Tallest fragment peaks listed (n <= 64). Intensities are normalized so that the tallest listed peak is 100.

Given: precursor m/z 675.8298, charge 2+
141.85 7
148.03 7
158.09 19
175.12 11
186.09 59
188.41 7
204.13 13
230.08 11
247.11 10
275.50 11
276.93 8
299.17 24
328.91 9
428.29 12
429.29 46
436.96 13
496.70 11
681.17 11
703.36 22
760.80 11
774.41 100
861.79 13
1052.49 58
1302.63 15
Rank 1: NAIYDAPVDSTGK
Match confidence: 90%
Modified residues: none
Chemical formula: C58H91N15O22
Precursor mass error: -0.9 ppm
Matched intensity: 58%
Bonds covered: 5 of 12
Source protein: Cyclic nucleotide-binding domain-containing protein (Bd3374, Q6MI06)
Position in protein: 346-358
Measured neutral mass: 1349.645 Da
Stretches of unproven order: N1-A2, Y4-D5, P7-T11, G12-K13
Peaks accounted for:
141.85 7 ?
148.03 7 ?
158.09 19 a(2)
175.12 11 ?
186.09 59 b(2)
188.41 7 ?
204.13 13 y(2)
230.08 11 ?
247.11 10 ?
275.50 11 ?
276.93 8 ?
299.17 24 b(3)
328.91 9 ?
428.29 12 ?
429.29 46 ?
436.96 13 ?
496.70 11 ?
681.17 11 ?
703.36 22 y(7)
760.80 11 ?
774.41 100 y(8)
861.79 13 ?
1052.49 58 y(10)
1302.63 15 ?

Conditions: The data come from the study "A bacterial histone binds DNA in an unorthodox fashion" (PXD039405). Experimental condition: organism: Bdellovibrio bacteriovorus; material: cells; extract: whole cell extract; method: Q Exactive, HCD, 120 min gradient. Proteolysis: trypsin. Fragmentation: HCD.